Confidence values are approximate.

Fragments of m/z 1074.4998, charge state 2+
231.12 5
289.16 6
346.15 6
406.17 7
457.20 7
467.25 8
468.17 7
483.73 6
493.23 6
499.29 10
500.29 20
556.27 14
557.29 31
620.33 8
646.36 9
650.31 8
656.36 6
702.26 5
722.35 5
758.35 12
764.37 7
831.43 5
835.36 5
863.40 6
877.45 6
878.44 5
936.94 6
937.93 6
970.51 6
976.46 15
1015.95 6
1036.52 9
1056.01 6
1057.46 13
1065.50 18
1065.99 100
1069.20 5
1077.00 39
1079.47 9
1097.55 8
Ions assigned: 557.29 is y5 | 656.36 is y6 +V | 863.40 is y15^2 | 1079.47 is b9 | 406.17 is b3-NH3 | 1065.50 is prec-H2O^2 | 1065.99 is prec-NH3^2
Top hit: QFFENALNDEHFVPSPEK
Estimated confidence: fairly confident
Mods: none
Precursor mass error: -5.1 ppm
Share of listed intensity explained: 38%
Cleavages seen: 4 of 17
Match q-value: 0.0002
Measured neutral mass: 2146.985 Da
Residues whose order the peaks leave open: Q1-F3, E4-D9, E10-F12, P14-K18

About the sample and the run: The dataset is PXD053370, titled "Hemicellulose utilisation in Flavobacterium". The biological material was derived from Flavobacterium sp. F52. Sample details: material: whole cells; medium: minimal A medium with glucose. The proteins underwent trypsin digestion. Mass spectrometer: Orbitrap Fusion.